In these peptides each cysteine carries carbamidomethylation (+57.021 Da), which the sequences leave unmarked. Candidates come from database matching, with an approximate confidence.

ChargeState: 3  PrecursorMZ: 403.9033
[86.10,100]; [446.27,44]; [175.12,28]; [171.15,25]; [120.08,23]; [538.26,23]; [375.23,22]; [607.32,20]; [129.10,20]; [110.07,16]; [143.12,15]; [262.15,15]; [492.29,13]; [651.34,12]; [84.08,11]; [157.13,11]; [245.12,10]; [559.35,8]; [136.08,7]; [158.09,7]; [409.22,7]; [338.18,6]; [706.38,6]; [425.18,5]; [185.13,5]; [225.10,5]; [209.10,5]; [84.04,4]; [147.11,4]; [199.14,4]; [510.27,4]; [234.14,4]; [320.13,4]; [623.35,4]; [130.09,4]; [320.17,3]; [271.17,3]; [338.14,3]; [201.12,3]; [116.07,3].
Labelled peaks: 175.12 y1, 262.15 y2, 375.23 y3, 446.27 y4, 559.35 y5, 201.12 b2, 338.18 b3, 409.22 b4, 538.26 b5, 651.34 b6, 158.09 y1-17, 245.12 y2-17, 271.17 y5-18(2+), 320.17 b3-18, 510.27 a5, 623.35 a6, 157.13 internal LA-28, 185.13 internal LA, 209.10 internal HA, 225.10 internal SH, 338.14 internal HAE, 425.18 internal SHAE, 84.04 imm. E-18, 86.10 imm. L/I, 110.07 imm. H
Call: LSHAEILALSR
Estimated probability: 99%
Modifications: none | Molecular formula: C53H92N16O16 | Calculated mass: 1208.6877 Da | Precursor error: +0.3 ppm | Share of listed intensity explained: 68% | Taxon: Phaeodactylum tricornutum | Measured neutral mass: 1208.688 Da | Residues whose order the peaks leave open: L1-S2

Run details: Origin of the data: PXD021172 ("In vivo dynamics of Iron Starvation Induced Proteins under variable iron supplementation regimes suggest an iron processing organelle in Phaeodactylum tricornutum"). The specimen is from Phaeodactylum tricornutum. The study follows the in vivo localisation of fluorescently tagged iron starvation induced proteins in the diatom Phaeodactylum tricornutum under different iron sources and iron status. A global proteomic analysis compared iron-deficient cells with iron-deficient cells exposed to the siderophore-analogue gallium-desferrichrome (Ga(III)-DFCH) to identify cellular responses to siderophores. Sample conditions: material: cells. The enzyme used for digestion was trypsin. Instrument of acquisition: Q Exactive Plus.